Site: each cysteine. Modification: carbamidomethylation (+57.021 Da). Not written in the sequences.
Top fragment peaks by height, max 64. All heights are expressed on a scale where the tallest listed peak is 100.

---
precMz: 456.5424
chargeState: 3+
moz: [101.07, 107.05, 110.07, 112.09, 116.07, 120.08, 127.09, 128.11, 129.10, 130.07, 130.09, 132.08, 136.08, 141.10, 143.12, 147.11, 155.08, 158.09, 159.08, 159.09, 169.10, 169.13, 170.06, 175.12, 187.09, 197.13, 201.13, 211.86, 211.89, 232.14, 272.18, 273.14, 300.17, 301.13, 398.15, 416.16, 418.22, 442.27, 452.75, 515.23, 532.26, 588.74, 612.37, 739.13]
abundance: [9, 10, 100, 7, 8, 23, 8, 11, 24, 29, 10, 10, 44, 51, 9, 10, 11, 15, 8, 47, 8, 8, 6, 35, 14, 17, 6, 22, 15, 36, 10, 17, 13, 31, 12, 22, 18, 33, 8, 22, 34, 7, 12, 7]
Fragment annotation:
| m/z | ion |
|---|---|
| 175.12 | y1+ +R |
| 232.14 | y2+ +G |
| 418.22 | y3+ +W |
| 532.26 | y4+ +N |
| 416.16 | b3+ +DYH |
| 158.09 | y1-NH3+ |
| 515.23 | y4-NH3+ |
| 398.15 | b3-H2O+ |
| 588.74 | b10-NH3++ |
| 273.14 | YH-CO internal |
| 301.13 | YH internal |
| 110.07 | imm H |
| 112.09 | imm R-NH3 |
| 136.08 | imm Y |
| 159.09 | imm W |
Putative IDs:
  DYHYTGVNWGR | 99%
Mods: none
Mass error: -0.1 ppm
From protein: Proline--tRNA ligase (proS, Q0K6Q0)
Observed mass: 1366.605 Da
Order not fixed by the main ion series: D1-H3, Y4-V7

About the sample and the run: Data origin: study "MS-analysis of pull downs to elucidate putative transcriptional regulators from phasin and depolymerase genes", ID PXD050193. Sample source (organism): Cupriavidus necator H16. Cleavage enzyme: trypsin. Instrument | Q Exactive HF. The software merged each recognised isotope cluster into one peak at charge 1.